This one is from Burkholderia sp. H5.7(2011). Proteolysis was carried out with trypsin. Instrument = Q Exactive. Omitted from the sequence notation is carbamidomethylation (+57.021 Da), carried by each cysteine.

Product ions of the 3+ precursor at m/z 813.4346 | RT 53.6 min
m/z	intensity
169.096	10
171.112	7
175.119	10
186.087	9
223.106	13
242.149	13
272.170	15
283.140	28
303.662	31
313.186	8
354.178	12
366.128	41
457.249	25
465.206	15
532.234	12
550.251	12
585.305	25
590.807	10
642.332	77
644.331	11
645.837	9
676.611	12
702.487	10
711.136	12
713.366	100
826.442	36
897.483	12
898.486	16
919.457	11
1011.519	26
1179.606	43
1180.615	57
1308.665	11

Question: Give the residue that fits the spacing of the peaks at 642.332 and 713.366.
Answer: Observed 71.034, residue mass 71.037, matched to alanine (A).

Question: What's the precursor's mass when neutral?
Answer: 2437.282 Da, which is the difference m/z − 1.00728 multiplied by 3.

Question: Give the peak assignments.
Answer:
mz,ion
175.119,y1 +R
272.170,y2 +P
457.249,y4 +GQ
585.305,y6 +GA
642.332,y7 +G
713.366,y8 +A
826.442,y9 +L
897.483,y10 +A
1011.519,y11 +N
1179.606,y13 +PA
366.128,b3 +SYD
550.251,b5 +LA
919.457,b9
645.837,y14-NH3²⁺
532.234,b5-H2O
223.106,a2
169.096,internal-PA
171.112,internal-GL
186.087,internal-AN
242.149,internal-QL
283.140,internal-PAN
313.186,internal-LAQ
354.178,internal-PANA
1180.615,y13 isotope

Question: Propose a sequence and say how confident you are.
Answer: SYDLAQLAGLVQPANALAGGAGQPR, 99%

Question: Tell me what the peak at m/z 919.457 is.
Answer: m/z 919.457 is labelled b9, which refers to the first 9 residues (SYDLAQLAG), charge 1+.